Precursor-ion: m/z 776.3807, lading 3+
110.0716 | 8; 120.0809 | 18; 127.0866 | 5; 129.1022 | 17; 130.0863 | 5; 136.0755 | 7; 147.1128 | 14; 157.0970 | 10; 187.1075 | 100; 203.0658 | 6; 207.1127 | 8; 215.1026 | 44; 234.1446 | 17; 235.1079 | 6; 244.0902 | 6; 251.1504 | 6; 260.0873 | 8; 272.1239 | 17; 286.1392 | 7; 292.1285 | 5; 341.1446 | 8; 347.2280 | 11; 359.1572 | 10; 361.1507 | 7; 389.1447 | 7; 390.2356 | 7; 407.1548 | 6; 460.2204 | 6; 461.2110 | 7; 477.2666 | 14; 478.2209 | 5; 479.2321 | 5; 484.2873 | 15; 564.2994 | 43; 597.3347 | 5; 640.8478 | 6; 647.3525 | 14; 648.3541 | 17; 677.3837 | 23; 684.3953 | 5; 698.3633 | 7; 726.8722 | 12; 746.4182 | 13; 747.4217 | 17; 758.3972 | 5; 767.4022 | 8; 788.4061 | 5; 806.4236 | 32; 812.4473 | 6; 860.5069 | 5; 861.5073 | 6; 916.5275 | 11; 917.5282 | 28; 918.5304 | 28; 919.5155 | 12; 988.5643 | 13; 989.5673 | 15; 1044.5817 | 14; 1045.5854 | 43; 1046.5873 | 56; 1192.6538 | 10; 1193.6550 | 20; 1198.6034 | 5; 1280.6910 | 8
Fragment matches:
* 147.1128 = y1 +K
* 390.2356 = y4 +GSV
* 477.2666 = y5 +S
* 564.2994 = y6 +S
* 677.3837 = y7 +L
* 806.4236 = y8 +E
* 919.5155 = y9 +I
* 1198.6034 = y11 +KC[+47.9847]
* 215.1026 = b2 +DV
* 286.1392 = b3 +A
* 129.1022 = y1-H2O
* 130.0863 = y1-NH3
* 187.1075 = a2
Best hit: DVAGDASESALLKC[+47.9847]IELSSGSVK - possible, 40%; or none of these - possible, 60%

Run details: The sample originates from Mus musculus. Digestion enzyme: trypsin.